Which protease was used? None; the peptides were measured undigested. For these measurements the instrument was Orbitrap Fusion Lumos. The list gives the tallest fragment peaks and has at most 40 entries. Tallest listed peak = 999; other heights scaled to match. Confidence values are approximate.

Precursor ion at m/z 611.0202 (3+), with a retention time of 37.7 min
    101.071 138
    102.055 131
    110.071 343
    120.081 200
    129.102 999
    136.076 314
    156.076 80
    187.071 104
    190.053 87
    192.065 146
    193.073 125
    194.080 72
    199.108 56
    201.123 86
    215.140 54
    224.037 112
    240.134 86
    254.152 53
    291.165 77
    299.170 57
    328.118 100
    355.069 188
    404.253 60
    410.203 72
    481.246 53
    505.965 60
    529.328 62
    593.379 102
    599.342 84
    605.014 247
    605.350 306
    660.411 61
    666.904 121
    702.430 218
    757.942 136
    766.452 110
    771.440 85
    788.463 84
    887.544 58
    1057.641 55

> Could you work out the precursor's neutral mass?
Evaluating 3 × (m/z − 1.00728) gives 1830.039 Da.

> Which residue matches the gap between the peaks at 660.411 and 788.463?
A gap of 128.052 fits glutamine (Q), residue mass 128.059.

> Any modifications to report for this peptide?
No modification to report.

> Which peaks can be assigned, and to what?
101.071 Q immonium; 102.055 a1; 120.081 F immonium; 129.102 y1-H2O; 187.071 b2; 201.123 int LS; 291.165 y3; 404.253 y4; 410.203 b4-H2O; 481.246 b5-H2O; 529.328 y10^2; 593.379 y11^2; 605.014 p-H2O^3; 605.350 p-NH3^3; 660.411 y6; 666.904 y12^2; 702.430 y13^2; 757.942 y14-NH3^2; 766.452 y14^2; 771.440 y7-NH3; 788.463 y7; 887.544 y8; 1057.641 y10

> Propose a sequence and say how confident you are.
- EGLQAFKGLVQQKLSGK (confidence 0.99)

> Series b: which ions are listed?
b2.

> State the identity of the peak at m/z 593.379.
The signal at m/z 593.379 corresponds to y11^2, namely the last 11 residues (KGLVQQKLSGK), charge 2+.

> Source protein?
Glutathione S-transferase 1 (LOC103512792, A0A1S4EFV7), residues 201 to 217.